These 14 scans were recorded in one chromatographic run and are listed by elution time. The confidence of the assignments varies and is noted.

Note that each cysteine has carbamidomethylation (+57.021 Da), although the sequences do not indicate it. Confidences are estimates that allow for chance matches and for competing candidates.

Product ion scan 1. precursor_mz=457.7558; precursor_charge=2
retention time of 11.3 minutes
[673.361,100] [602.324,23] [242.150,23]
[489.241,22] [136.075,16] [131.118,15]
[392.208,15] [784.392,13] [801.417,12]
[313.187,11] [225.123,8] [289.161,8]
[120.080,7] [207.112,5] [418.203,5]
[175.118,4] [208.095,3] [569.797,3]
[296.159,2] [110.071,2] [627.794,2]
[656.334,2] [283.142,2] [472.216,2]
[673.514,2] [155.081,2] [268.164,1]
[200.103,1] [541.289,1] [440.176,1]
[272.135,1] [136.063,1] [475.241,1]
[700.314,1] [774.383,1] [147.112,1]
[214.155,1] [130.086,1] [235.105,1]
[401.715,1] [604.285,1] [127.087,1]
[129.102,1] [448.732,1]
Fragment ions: 175.118 [y1], 289.161 [y2], 418.203 [y3], 489.241 [y4], 602.324 [y5], 673.361 [y6], 801.417 [y7], 242.150 [b2], 313.187 [b3], 272.135 [y2-NH3], 472.216 [y4-NH3], 656.334 [y6-NH3], 784.392 [y7-NH3], 392.208 [y7-H2O^2+], 225.123 [b2-NH3], 296.159 [b3-NH3], 214.155 [a2], 200.103 [QA internal]
Best hit: IQAIAENR [confident, 99%]
Backbone bonds with an ion: 7 of 7; Species: Homo sapiens

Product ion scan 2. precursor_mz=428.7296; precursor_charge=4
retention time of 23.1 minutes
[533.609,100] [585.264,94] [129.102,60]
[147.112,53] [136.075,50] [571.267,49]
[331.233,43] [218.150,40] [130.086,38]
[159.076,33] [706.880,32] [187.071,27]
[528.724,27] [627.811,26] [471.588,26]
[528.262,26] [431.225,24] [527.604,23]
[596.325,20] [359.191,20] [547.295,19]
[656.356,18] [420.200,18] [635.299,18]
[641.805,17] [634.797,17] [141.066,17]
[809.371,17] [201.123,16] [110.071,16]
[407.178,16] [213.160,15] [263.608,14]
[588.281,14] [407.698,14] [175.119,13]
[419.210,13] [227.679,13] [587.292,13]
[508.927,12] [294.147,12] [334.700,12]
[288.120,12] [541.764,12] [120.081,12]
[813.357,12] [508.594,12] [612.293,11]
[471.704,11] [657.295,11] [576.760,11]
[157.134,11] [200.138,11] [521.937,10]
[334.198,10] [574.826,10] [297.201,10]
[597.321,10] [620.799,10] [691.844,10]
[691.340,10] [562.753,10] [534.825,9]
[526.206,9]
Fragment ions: 147.112 [y1], 218.150 [y2], 331.233 [y3], 574.826 [y10^2+], 656.356 [y11^2+], 706.880 [y12^2+], 471.588 [y12^3+], 533.609 [y14^3+], 585.264 [b10^2+], 641.805 [b11^2+], 691.340 [b12^2+], 129.102 [y1-H2O], 130.086 [y1-NH3], 200.138 [y2-H2O], 201.123 [y2-NH3], 159.076 [GE-CO internal], 187.071 [GE internal], 213.160 [IV internal], 288.120 [GET internal], 110.071 [imm. H], 136.075 [imm. Y], 691.844 [b12^2+ 13C]
Best hit: LGETYKD[Dehydrated]HENIVIAK [possible, 55%]; alternatively LGETYKDHE[Dehydrated]NIVIAK [unlikely, 30%]
Species: Homo sapiens

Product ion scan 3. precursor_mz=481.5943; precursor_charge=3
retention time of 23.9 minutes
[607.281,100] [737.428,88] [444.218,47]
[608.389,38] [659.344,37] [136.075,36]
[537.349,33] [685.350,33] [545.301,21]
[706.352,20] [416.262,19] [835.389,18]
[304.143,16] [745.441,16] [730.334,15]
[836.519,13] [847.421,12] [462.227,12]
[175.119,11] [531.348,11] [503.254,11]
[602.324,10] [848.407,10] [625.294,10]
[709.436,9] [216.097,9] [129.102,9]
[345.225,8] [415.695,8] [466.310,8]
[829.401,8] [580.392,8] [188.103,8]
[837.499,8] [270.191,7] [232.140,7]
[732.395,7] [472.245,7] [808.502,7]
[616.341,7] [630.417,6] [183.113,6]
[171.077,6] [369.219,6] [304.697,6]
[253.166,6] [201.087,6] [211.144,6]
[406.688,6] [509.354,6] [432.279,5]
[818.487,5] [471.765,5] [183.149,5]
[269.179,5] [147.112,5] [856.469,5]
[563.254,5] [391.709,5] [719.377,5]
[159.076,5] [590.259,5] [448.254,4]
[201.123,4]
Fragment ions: none made
Best hit: none found

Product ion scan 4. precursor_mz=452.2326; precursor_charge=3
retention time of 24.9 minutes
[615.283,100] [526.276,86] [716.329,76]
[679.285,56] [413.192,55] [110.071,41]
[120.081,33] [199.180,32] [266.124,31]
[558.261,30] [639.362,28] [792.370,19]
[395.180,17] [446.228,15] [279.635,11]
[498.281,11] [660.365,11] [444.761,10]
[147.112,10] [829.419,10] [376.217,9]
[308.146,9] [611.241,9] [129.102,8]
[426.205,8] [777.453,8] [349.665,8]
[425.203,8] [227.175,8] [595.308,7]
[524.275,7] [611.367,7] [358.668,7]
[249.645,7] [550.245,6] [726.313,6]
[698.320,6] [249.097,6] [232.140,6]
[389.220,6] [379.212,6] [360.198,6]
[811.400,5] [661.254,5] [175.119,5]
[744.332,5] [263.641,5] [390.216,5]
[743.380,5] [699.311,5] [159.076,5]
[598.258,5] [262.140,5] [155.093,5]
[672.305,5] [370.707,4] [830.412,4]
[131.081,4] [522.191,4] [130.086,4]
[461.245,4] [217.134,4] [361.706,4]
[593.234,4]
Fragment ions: 175.119 [y1], 232.140 [y2], 360.198 [y3], 461.245 [y4], 558.261 [y5], 279.635 [y5^2+], 615.283 [y6], 308.146 [y6^2+], 716.329 [y7], 358.668 [y7^2+], 829.419 [y8], 266.124 [b2], 413.192 [b3], 526.276 [b4], 263.641 [b4^2+], 639.362 [b5], 370.707 [b6^2+], 598.258 [y6-NH3], 698.320 [y7-H2O], 699.311 [y7-NH3], 349.665 [y7-H2O^2+], 811.400 [y8-H2O], 249.097 [b2-NH3], 395.180 [b3-H2O], 361.706 [b6-H2O^2+], 390.216 [b7-H2O^2+], 498.281 [a4], 611.367 [a5], 446.228 [precursor-H2O^3+], 131.081 [TG-CO internal], 159.076 [TG internal], 199.180 [LL-CO internal], 227.175 [LL internal], 389.220 [QFL internal], 110.071 [imm. H], 120.081 [imm. F]
Best hit: HQFLLTGD[Dehydrated]TQGR [likely, 75%]; alternatively HQFLLTGDT[Dehydrated]QGR [unlikely, 15%]
Species: Homo sapiens

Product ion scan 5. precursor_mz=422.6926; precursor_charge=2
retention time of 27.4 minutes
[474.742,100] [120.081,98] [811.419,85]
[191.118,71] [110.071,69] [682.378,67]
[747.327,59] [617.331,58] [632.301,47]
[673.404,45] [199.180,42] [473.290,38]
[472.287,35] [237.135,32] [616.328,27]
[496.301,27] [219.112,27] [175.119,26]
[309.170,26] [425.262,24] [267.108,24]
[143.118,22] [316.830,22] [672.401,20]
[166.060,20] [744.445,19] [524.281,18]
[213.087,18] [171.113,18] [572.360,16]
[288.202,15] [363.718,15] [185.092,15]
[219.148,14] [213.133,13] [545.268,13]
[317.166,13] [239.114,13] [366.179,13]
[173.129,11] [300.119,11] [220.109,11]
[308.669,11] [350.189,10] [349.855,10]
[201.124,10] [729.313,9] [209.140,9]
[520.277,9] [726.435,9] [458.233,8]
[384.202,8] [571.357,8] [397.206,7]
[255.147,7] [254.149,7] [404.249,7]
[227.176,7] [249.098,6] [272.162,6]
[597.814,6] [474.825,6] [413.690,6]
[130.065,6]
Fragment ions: 175.119 [y1], 458.233 [y4], 545.268 [y5], 632.301 [y6], 747.327 [y7], 213.087 [b2], 300.119 [b3], 729.313 [y7-H2O], 185.092 [a2], 413.690 [precursor-H2O^2+]
Best hit: PDSSGPER [likely, 80%]

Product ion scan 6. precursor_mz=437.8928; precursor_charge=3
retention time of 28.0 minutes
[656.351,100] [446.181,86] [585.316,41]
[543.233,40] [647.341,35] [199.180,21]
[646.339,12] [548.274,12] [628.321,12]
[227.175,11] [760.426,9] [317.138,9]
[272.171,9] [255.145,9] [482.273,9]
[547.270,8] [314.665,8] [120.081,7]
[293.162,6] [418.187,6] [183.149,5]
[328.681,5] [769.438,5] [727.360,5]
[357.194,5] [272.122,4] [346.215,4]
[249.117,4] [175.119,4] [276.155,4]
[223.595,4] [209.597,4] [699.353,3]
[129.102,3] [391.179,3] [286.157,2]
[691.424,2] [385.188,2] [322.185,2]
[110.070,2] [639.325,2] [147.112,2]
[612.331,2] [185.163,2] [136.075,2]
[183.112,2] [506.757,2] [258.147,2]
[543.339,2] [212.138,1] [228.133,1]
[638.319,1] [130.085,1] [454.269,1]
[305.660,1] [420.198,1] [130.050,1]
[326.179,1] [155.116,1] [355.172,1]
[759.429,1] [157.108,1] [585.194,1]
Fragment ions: 175.119 [y1], 272.171 [y2], 585.316 [y5], 293.162 [y5^2+], 656.351 [y6], 328.681 [y6^2+], 769.438 [y7], 317.138 [b2], 446.181 [b3], 223.595 [b3^2+], 543.233 [b4], 272.122 [b4^2+], 727.360 [b6], 157.108 [y1-H2O], 255.145 [y2-NH3], 639.325 [y6-NH3], 355.172 [b6-H2O^2+], 418.187 [a3], 155.116 [T[Dehydrated]V-CO internal], 183.112 [T[Dehydrated]V internal], 385.188 [AMT[Dehydrated]V internal]
Best hit: RCEPIAMT[Dehydrated]VPR [probable, 85%]
Backbone bonds with an ion: 7 of 10; Species: Homo sapiens

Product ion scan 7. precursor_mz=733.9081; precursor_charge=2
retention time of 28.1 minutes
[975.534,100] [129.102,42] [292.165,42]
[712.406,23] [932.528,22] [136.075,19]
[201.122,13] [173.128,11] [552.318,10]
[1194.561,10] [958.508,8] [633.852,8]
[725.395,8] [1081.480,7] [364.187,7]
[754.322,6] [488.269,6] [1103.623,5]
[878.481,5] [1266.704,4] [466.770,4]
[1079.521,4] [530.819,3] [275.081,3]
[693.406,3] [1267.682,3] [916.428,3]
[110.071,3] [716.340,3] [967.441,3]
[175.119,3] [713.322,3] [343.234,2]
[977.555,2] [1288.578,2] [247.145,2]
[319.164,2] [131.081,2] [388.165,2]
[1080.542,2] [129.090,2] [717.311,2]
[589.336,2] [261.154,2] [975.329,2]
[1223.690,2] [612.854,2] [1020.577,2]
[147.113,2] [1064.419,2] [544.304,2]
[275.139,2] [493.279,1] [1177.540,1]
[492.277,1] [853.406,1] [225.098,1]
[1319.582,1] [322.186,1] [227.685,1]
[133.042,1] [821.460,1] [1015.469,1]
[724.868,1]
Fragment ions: 175.119 [y1], 322.186 [y2], 493.279 [y3], 693.406 [y5], 821.460 [y6], 878.481 [y7], 975.534 [y8], 488.269 [y8^2+], 1103.623 [y9], 552.318 [y9^2+], 1266.704 [y10], 633.852 [y10^2+], 201.122 [b2], 364.187 [b3], 492.277 [b4], 589.336 [b5], 958.508 [y8-NH3], 173.128 [a2], 725.395 [precursor-NH3^2+], 292.165 [YK internal], 136.075 [imm. Y]
Best hit: SIYKPGQTVK[Carbamyl]FR [probable, 90%]
Backbone bonds with an ion: 9 of 11; Species: Homo sapiens

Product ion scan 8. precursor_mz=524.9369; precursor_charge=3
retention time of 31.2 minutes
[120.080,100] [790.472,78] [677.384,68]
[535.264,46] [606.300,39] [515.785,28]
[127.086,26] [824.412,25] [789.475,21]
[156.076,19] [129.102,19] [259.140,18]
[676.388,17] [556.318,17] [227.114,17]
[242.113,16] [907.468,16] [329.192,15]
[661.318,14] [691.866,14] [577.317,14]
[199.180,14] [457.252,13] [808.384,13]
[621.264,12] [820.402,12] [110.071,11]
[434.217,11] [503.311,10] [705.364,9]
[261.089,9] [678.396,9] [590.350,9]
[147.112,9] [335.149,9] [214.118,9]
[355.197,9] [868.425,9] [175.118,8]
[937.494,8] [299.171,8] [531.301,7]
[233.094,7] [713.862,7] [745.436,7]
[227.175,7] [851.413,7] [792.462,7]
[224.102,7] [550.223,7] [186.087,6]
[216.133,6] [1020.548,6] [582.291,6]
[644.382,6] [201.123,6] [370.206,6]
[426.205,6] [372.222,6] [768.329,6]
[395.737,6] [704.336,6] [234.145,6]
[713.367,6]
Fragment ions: 175.118 [y1], 335.149 [y2], 434.217 [y3], 535.264 [y4], 606.300 [y5], 705.364 [y6], 820.402 [y7], 713.367 [y12^2+], 868.425 [b7], 227.114 [b2-H2O], 851.413 [b7-NH3], 426.205 [b7-NH3^2+], 110.071 [imm. H], 120.080 [imm. F], 713.862 [y12^2+ 13C]
Best hit: FPTHVK[Carbamyl]DVATVCR [probable, 85%]
Backbone bonds with an ion: 8 of 12; Species: Homo sapiens

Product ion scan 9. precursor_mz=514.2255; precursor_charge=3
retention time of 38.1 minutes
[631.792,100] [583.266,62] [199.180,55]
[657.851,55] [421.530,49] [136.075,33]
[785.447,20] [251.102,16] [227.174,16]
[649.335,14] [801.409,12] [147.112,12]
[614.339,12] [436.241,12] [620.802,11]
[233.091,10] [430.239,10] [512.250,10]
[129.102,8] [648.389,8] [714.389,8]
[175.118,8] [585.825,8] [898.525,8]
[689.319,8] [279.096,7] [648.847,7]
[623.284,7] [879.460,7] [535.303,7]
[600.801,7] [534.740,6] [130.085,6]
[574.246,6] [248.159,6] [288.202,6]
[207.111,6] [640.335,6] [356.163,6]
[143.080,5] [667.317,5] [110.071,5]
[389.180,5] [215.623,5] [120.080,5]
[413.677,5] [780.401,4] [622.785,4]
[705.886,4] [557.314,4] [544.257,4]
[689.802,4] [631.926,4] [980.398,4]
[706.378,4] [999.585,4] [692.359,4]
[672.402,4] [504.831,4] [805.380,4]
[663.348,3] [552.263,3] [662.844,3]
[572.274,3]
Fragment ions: 175.118 [y1], 430.239 [y4], 215.623 [y4^2+], 413.677 [y8^2+], 534.740 [y10^2+], 583.266 [y11^2+], 389.180 [y11^3+], 631.792 [y12^2+], 421.530 [y12^3+], 279.096 [b2], 980.398 [b9], 207.111 [y4-NH3^2+], 544.257 [y5-NH3], 622.785 [y12-H2O^2+], 623.284 [y12-NH3^2+], 251.102 [a2], 574.246 [PPLED[Cation:Na] internal], 136.075 [imm. Y]
Best hit: YDPPLEDGAMPSAR + a sodium ion in place of a proton (+21.982 Da) (site open) [probable, 90%]
Species: Homo sapiens

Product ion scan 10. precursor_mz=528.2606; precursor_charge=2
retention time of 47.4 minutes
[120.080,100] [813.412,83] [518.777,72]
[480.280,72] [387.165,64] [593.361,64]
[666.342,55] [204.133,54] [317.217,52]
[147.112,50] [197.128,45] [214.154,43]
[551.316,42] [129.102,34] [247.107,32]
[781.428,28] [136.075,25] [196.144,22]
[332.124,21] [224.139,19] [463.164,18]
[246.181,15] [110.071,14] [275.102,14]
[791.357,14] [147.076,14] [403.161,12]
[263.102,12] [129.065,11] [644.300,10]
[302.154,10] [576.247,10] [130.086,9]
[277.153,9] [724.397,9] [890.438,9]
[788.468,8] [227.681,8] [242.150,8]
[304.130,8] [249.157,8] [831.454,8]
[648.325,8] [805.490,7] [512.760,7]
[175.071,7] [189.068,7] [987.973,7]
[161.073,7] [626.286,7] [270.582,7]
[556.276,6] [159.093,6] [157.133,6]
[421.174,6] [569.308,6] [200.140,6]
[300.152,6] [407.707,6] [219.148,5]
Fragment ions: 147.112 [y1], 204.133 [y2], 317.217 [y3], 480.280 [y4], 593.361 [y5], 724.397 [y6], 781.428 [y7], 275.102 [b2], 332.124 [b3], 463.164 [b4], 576.247 [b5], 129.102 [y1-H2O], 130.086 [y1-NH3], 247.107 [a2], 304.130 [a3], 302.154 [GMI internal], 136.075 [imm. Y]
Best hit: [Glu->pyro-Glu]-EYGMIYLGK [possible, 40%]

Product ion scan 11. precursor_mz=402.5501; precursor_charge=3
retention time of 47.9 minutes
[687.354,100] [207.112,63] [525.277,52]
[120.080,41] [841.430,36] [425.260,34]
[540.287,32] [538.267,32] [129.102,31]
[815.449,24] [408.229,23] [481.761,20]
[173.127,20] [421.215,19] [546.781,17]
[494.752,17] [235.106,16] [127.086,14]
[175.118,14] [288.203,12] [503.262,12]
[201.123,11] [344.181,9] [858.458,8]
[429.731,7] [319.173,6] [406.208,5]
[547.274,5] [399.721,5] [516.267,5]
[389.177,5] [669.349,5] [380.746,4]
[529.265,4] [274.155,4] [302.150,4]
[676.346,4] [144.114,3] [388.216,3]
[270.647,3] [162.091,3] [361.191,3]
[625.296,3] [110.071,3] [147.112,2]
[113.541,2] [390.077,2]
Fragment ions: 175.118 [y1], 288.203 [y2], 425.260 [y3], 540.287 [y4], 270.647 [y4^2+], 687.354 [y5], 344.181 [y5^2+], 858.458 [y6], 429.731 [y6^2+], 503.262 [y7^2+], 546.781 [y8^2+], 201.123 [b2], 516.267 [b8^2+], 669.349 [y5-H2O], 841.430 [y6-NH3], 421.215 [y6-NH3^2+], 494.752 [y7-NH3^2+], 538.267 [y8-NH3^2+], 173.127 [a2], 207.112 [SF-CO internal], 235.106 [SF internal], 319.173 [FK[Carbamyl] internal], 406.208 [SFK[Carbamyl] internal], 110.071 [imm. H], 120.080 [imm. F]
Best hit: ISFK[Carbamyl]FDHLR [possible, 60%]; alternatively [Carbamyl]-ISFKFDHLR [unlikely, 25%]

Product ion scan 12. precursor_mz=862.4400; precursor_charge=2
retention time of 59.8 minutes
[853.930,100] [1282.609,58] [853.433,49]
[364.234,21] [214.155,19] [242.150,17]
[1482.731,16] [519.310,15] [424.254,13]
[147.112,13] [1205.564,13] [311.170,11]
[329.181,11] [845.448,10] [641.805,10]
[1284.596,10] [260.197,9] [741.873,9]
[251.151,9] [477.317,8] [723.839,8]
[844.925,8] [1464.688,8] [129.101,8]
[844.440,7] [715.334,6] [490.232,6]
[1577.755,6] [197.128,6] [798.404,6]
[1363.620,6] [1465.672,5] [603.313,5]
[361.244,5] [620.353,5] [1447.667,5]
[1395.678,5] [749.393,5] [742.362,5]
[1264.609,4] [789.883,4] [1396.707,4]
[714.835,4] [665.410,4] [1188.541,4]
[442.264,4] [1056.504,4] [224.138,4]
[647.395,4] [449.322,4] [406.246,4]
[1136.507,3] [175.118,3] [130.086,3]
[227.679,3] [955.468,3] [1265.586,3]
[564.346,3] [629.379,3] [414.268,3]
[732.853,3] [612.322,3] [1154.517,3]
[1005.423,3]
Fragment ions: 147.112 [y1], 260.197 [y2], 361.244 [y3], 519.310 [y5], 955.468 [y9], 1056.504 [y10], 1282.609 [y12], 641.805 [y12^2+], 1395.678 [y13], 1482.731 [y14], 741.873 [y14^2+], 798.404 [y15^2+], 242.150 [b2], 329.181 [b3], 442.264 [b4], 1205.564 [b11], 1363.620 [b13], 1464.688 [b14], 1577.755 [b15], 129.101 [y1-H2O], 130.086 [y1-NH3], 414.268 [y4-H2O], 1264.609 [y12-H2O], 1265.586 [y12-NH3], 732.853 [y14-H2O^2+], 789.883 [y15-NH3^2+], 224.138 [b2-H2O], 311.170 [b3-H2O], 424.254 [b4-H2O], 1188.541 [b11-NH3], 1447.667 [b14-NH3], 214.155 [a2], 853.433 [precursor-H2O^2+], 853.930 [precursor-NH3^2+]
Best hit: QLSLPETGELDSATLK, carrying a sodium ion in place of a proton (+21.982 Da) at an undetermined site [probable, 90%]
Species: Homo sapiens

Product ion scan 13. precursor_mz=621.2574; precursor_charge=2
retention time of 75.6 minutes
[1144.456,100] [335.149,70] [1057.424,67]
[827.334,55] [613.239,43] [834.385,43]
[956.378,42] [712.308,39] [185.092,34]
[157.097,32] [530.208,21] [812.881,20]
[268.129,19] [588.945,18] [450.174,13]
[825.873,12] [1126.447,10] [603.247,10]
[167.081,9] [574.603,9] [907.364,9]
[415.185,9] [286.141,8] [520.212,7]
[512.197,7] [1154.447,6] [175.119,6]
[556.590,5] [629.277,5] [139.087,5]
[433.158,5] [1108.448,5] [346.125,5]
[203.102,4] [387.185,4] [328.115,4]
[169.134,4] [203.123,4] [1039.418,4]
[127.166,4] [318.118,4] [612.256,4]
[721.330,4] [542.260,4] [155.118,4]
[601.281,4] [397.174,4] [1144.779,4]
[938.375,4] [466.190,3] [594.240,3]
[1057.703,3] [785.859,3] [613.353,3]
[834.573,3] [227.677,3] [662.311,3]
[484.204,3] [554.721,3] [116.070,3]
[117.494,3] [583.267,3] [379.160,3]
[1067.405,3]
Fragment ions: 175.119 [y1], 335.149 [y2], 450.174 [y3], 613.239 [y4], 712.308 [y5], 827.334 [y6], 956.378 [y7], 1057.424 [y8], 1144.456 [y9], 185.092 [b2], 286.141 [b3], 415.185 [b4], 530.208 [b5], 629.277 [b6], 907.364 [b8], 1067.405 [b9], 938.375 [y7-H2O], 1039.418 [y8-H2O], 520.212 [y8-H2O^2+], 1126.447 [y9-H2O], 167.081 [b2-H2O], 268.129 [b3-H2O], 397.174 [b4-H2O], 512.197 [b5-H2O], 157.097 [a2], 387.185 [a4], 601.281 [a6], 612.256 [precursor-H2O^2+], 328.115 [TED-H2O internal], 346.125 [TED internal], 433.158 [STED internal]
Best hit: PSTEDVYDCR [confident, 99%]
Backbone bonds with an ion: 9 of 9; Species: Homo sapiens

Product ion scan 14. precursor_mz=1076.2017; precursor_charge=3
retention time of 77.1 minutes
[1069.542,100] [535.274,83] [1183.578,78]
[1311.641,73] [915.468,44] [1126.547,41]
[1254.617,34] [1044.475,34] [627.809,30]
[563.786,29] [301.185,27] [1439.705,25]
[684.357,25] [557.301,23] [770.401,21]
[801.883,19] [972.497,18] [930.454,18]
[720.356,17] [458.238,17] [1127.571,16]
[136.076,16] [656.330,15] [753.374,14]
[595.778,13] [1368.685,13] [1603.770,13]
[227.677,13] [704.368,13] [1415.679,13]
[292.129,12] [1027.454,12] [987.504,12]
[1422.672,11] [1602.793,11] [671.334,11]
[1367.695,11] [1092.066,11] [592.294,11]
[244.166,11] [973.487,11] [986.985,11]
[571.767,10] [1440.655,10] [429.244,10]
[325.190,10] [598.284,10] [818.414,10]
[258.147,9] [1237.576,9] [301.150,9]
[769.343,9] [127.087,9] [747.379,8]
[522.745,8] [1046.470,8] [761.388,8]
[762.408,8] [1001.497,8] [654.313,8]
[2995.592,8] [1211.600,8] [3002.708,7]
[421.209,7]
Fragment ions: 244.166 [y2], 301.185 [y3], 429.244 [y4], 557.301 [y6], 704.368 [y7], 761.388 [y8], 818.414 [y9], 915.468 [y10], 458.238 [y10^2+], 972.497 [y11], 1069.542 [y12], 535.274 [y12^2+], 1126.547 [y13], 563.786 [y13^2+], 1183.578 [y14], 592.294 [y14^2+], 1311.641 [y16], 656.330 [y16^2+], 1439.705 [y17], 720.356 [y17^2+], 1602.793 [y18], 801.883 [y18^2+], 930.454 [y21^2+], 1092.066 [y24^2+], 301.150 [b2], 671.334 [b5], 770.401 [b6], 1044.475 [b8], 522.745 [b8^2+], 1254.617 [b10], 627.809 [b10^2+], 1367.695 [b11], 684.357 [b11^2+], 986.985 [b17^2+], 1422.672 [y17-NH3], 654.313 [b5-NH3], 753.374 [b6-NH3], 1027.454 [b8-NH3], 1237.576 [b10-NH3], 747.379 [b13-H2O^2+], 258.147 [ISG internal], 292.129 [YQ internal], 421.209 [SGLY internal], 136.076 [imm. Y]
Best hit: K[Carbamyl]ELEQVCNPIISGLYQGAGGPGPGGFGAQGPK [probable, 90%]
Backbone bonds with an ion: 22 of 31; Species: Homo sapiens

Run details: Derived from Homo sapiens. Biopsy ground in liquid nitrogen, TCA/acetone precipitation, urea solubilisation, reduction/alkylation, trypsin digestion; EASY-nLC 1200 nanoflow LC, Orbitrap Exploris 480, label-free. Sample conditions: material: colon biopsy tissue; clinical group: severe ulcerative colitis; treatment: none (no infliximab history). Peptides were generated by digestion with trypsin. Acquisition: HCD on Orbitrap Exploris 480.